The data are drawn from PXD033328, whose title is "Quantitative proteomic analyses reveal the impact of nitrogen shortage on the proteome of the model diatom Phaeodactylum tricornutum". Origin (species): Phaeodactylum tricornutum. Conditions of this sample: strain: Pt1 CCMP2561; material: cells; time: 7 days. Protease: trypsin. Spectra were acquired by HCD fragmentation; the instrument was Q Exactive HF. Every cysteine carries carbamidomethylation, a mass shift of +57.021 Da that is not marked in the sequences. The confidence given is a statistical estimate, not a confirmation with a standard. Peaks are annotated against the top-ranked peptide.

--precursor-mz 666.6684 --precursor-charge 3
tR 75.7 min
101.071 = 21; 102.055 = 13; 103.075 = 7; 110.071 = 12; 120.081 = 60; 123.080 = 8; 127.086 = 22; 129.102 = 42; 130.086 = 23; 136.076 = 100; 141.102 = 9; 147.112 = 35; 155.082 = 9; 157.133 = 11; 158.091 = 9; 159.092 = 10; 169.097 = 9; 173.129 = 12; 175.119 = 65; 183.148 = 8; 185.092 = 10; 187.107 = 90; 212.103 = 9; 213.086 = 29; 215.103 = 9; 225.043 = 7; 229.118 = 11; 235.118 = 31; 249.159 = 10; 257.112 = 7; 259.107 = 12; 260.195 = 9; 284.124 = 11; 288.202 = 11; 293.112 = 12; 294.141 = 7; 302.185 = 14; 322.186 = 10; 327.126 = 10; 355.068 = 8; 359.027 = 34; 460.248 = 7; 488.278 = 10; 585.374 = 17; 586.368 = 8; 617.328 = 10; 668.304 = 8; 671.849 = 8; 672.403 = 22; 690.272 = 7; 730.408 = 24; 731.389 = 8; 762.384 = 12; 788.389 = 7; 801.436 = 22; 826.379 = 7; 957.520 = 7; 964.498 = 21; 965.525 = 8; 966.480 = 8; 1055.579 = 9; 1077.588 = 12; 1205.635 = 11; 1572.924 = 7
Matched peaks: y1+ (175.119), y4+ (488.278), y5+ (617.328), y6+ (730.408), y7+ (801.436), y8+ (964.498), y9+ (1077.588), y10+ (1205.635), y11++ (671.849), b2+ (215.103), y1-NH3+ (158.091), a2+ (187.107), imm(Q) (101.071), imm(E) (102.055), imm(H) (110.071), imm(Y) (136.076)
Best match: DVQTDPHQLYALEALER
Posterior probability: 0.99
Formula: C87H136N24O30; Explained intensity: 40%; From protein: Uncharacterized protein (PHATRDRAFT_2542, B7GA86); Observed mass: 1996.983 Da; Order taken from the database: D1-V2, Q3-P6, A14-E16